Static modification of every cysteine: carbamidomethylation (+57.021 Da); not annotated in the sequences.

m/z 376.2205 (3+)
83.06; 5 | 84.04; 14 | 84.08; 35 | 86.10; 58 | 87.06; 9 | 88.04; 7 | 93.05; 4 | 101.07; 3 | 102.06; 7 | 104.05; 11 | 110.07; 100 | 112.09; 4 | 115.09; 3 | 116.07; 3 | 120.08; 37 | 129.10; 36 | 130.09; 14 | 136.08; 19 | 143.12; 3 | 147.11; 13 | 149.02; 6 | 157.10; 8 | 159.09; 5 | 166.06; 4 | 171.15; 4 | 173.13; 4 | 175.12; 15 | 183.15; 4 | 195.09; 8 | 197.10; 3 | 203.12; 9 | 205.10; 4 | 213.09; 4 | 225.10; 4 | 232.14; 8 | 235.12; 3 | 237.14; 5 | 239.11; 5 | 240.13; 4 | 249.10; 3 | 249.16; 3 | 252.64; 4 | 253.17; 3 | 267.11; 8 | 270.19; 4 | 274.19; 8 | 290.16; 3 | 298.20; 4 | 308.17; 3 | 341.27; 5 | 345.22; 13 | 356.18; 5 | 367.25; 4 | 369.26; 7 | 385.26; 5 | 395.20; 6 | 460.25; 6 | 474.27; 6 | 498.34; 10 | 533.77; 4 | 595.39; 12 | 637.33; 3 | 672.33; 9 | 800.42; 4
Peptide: HGISHPLRPL
Conf.: 75%
Also possible: anything else (25%)
Labelled peaks:
83.06; 5 [unassigned] | 84.04; 14 [unassigned] | 84.08; 35 [unassigned] | 86.10; 58 [imm L/I] | 87.06; 9 [unassigned] | 88.04; 7 [unassigned] | 93.05; 4 [unassigned] | 101.07; 3 [unassigned] | 102.06; 7 [unassigned] | 104.05; 11 [unassigned] | 110.07; 100 [imm H] | 112.09; 4 [imm R-NH3] | 115.09; 3 [unassigned] | 116.07; 3 [unassigned] | 120.08; 37 [unassigned] | 129.10; 36 [unassigned] | 130.09; 14 [unassigned] | 136.08; 19 [unassigned] | 143.12; 3 [unassigned] | 147.11; 13 [unassigned] | 149.02; 6 [unassigned] | 157.10; 8 [unassigned] | 159.09; 5 [unassigned] | 166.06; 4 [unassigned] | 171.15; 4 [unassigned] | 173.13; 4 [unassigned] | 175.12; 15 [unassigned] | 183.15; 4 [unassigned] | 195.09; 8 [b2] | 197.10; 3 [unassigned] | 203.12; 9 [unassigned] | 205.10; 4 [unassigned] | 213.09; 4 [unassigned] | 225.10; 4 [unassigned] | 232.14; 8 [unassigned] | 235.12; 3 [unassigned] | 237.14; 5 [unassigned] | 239.11; 5 [unassigned] | 240.13; 4 [unassigned] | 249.10; 3 [unassigned] | 249.16; 3 [unassigned] | 252.64; 4 [unassigned] | 253.17; 3 [unassigned] | 267.11; 8 [unassigned] | 270.19; 4 [unassigned] | 274.19; 8 [unassigned] | 290.16; 3 [b3-H2O] | 298.20; 4 [y5++] | 308.17; 3 [b3] | 341.27; 5 [unassigned] | 345.22; 13 [unassigned] | 356.18; 5 [unassigned] | 367.25; 4 [y3-H2O] | 369.26; 7 [unassigned] | 385.26; 5 [y3] | 395.20; 6 [b4] | 460.25; 6 [unassigned] | 474.27; 6 [unassigned] | 498.34; 10 [y4] | 533.77; 4 [unassigned] | 595.39; 12 [y5] | 637.33; 3 [unassigned] | 672.33; 9 [unassigned] | 800.42; 4 [unassigned]

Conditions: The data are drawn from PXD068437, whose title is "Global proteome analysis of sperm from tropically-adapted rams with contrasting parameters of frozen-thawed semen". Organism: Ovis aries. Conditions of this sample: strain: hair sheep. Peptides were generated by digestion with trypsin. Recorded on Q Exactive Plus.